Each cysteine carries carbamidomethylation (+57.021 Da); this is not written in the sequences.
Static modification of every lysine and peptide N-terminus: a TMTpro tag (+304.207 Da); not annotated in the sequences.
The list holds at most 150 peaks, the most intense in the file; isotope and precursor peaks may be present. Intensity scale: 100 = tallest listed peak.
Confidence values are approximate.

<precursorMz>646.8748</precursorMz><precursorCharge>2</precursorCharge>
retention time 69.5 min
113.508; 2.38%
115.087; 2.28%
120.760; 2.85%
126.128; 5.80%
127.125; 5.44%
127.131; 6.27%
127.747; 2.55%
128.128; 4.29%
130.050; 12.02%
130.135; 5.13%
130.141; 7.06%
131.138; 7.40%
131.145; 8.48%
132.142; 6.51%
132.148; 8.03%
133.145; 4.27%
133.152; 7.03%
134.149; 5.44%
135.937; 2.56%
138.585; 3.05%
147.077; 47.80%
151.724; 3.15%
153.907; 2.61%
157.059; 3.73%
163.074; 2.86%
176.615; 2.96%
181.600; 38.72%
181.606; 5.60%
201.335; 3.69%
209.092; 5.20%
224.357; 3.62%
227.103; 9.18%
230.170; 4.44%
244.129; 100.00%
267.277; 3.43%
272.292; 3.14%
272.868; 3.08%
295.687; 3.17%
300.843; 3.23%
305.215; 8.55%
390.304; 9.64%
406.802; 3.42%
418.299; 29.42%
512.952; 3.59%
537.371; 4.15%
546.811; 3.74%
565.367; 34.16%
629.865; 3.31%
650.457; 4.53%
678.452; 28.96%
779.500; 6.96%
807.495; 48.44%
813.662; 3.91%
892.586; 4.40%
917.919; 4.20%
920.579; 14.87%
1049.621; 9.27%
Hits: {"LFLELEPQ": 0.99}
Calculated mass: 1291.7348 Da | Precursor error: +0.2 ppm | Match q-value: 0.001 | Residues whose order the peaks leave open: none
Assignments: 147.077 y1; 244.129 y2; 418.299 b1; 565.367 b2; 678.452 b3; 807.495 b4; 920.579 b5; 1049.621 b6; 227.103 y2-17; 390.304 a1; 537.371 a2; 650.457 a3; 779.500 a4; 892.586 a5; 305.215 intact tag; 126.128 tag reporter; 127.125 tag reporter; 127.131 tag reporter; 128.128 tag reporter; 130.135 tag reporter; 130.141 tag reporter; 131.138 tag reporter; 131.145 tag reporter; 132.142 tag reporter; 132.148 tag reporter; 133.145 tag reporter; 133.152 tag reporter; 134.149 tag reporter

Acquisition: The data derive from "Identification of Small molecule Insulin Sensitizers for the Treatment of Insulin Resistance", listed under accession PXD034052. The sample under study is from Mus musculus. Sample details: multiplex: pooled TMTpro-16plex channels of mixed experimental conditions. Protease for the digest: trypsin. Peptides were fragmented with HCD and the spectra were recorded on Orbitrap Eclipse.